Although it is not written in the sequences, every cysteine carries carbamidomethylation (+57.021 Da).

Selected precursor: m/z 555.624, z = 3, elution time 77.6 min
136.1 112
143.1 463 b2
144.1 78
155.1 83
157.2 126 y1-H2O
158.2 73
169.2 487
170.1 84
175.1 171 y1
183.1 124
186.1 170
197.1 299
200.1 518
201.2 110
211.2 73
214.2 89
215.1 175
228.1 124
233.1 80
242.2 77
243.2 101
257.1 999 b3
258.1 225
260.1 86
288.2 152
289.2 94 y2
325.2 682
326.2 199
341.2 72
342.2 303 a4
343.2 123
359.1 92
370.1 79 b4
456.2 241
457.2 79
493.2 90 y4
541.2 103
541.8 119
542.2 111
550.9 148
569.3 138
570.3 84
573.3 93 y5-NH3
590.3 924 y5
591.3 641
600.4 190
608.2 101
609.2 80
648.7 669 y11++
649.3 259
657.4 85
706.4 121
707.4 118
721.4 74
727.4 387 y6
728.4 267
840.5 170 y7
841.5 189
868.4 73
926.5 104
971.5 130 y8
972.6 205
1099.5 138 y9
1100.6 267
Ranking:
* AANIPVQMLHPGFNR: 99%
Chemical formula: C74H117N23O19S; Bonds covered: 11 of 14; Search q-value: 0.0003; Source protein: Protochlorophyllide reductase (AB1Y20_011385, A0AB34IQG2); Position in protein: 235-249; Taxon: Prymnesium parvum; Order not shown by the fragments: P5-V6, G12-F13

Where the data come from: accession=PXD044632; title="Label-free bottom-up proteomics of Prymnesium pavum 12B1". organism=Prymnesium parvum. Recorded for this sample: strain: 12B1; material: lyophilized cell pellet; extract: tryptic peptides (urea/SDS lysate). Peptides were produced with trypsin as the protease. Acquisition details: instrument Orbitrap Fusion, fragmentation HCD. The fragment scans are low resolution (about ±0.5 m/z).